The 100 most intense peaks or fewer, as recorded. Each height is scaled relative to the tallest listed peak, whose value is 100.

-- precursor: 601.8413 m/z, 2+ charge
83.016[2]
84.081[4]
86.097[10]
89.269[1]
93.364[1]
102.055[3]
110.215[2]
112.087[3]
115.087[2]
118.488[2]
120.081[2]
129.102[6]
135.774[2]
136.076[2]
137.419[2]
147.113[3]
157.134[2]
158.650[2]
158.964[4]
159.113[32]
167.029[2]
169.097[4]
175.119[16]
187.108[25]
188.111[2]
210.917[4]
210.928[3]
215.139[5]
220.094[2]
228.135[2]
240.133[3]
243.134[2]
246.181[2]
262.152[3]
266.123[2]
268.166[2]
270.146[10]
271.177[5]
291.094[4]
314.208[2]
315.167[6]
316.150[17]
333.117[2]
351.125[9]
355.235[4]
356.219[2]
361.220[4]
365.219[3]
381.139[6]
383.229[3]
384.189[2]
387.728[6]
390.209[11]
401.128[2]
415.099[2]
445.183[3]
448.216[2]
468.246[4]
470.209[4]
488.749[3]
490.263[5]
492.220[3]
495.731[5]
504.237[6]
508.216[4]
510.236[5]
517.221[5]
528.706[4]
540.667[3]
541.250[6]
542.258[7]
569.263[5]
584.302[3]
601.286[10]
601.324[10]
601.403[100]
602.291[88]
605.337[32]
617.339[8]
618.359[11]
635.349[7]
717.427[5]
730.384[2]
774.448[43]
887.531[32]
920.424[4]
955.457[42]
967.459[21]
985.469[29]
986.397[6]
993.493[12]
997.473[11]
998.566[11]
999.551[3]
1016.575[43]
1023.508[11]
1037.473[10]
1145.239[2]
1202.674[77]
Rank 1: SVELGVKESVR, 0.99
Precursor mass error: +1.2 ppm; Matched intensity: 37%; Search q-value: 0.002; Organism: Candidatus Nitrosocaldus; Measured neutral mass: 1201.668 Da; Stretches of unproven order: S1-V2, S9-V10
What each peak is: 84.081 is Imm-K-NH3, 86.097 is Imm-L/I, 102.055 is Imm-E, 112.087 is Imm-R-NH3, 159.113 is a2, 169.097 is b2-H2O, 175.119 is y1, 187.108 is b2, 188.111 is b2 isotope, 316.150 is b3, 361.220 is y3, 387.728 is y7++, 468.246 is b5-H2O, 490.263 is y4, 618.359 is y5, 717.427 is y6, 774.448 is y7, 887.531 is y8, 998.566 is y9-H2O, 999.551 is y9-NH3, 1016.575 is y9, 1202.674 is precursor

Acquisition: Sample from Candidatus Nitrosocaldus cavascurensis. Conditions of this sample: material: cell membrane fraction; medium: freshwater medium with 1 mM ammonium chloride and 1 mM pyruvate; setting: bioreactor batch culture at 68 °C, pH 7.0; extract: n-dodecyl-beta-D-maltoside solubilized membrane proteins, blue-native PAGE gel bands. Digested with trypsin. The measurements were made on Q Exactive HF. Multiply charged fragments may be listed at their singly charged m/z, since the data were charge-deconvoluted.